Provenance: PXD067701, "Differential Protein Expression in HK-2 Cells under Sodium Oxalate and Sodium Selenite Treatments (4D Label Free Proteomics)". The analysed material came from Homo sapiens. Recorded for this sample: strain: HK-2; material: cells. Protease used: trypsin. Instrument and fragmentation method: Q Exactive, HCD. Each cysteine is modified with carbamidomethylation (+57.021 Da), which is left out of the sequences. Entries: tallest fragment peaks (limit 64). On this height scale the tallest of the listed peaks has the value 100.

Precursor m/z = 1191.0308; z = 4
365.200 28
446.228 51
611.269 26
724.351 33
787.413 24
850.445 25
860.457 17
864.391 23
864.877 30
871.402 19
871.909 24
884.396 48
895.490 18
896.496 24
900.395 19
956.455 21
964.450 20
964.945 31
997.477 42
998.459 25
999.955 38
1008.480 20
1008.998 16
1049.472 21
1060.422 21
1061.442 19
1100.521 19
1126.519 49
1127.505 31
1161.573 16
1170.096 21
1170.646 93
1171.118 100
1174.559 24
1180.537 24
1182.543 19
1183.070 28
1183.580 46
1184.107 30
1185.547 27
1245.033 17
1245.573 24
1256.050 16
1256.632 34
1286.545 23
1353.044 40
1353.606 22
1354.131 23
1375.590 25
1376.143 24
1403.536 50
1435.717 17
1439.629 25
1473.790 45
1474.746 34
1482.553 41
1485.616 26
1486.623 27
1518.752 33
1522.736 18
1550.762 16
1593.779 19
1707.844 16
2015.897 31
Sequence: NHIMDLCIECQANQASATSEECTVAWGVCNHAFHFHCISR
Conf.: probable, 90%
Modified residues: only the fixed ones; Molecular formula: C198H298N62O64S6; Precursor error: +13.6 ppm; Explained intensity: 28%; Bonds covered: 15 of 39; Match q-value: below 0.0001; Organism: Homo sapiens; Observed mass: 4760.094 Da; Residues the ladder does not order: N1-I3, M4-D5, Q11-A12, N13-Q14, A15-T23, G27-H31, A32-F33, H34-R40
Annotated peaks: 365.200: b3; 611.269: b5; 724.351: b6; 864.391: b14++; 871.402: y14++; 871.909: y14++ 13C; 884.396: b7; 956.455: y7; 964.450: y15++; 964.945: y15++ 13C; 997.477: b8; 999.955: y16++; 1049.472: y17++; 1126.519: b9; 1174.559: y9; 1286.545: b10; 1485.616: b12; 1486.623: b12 13C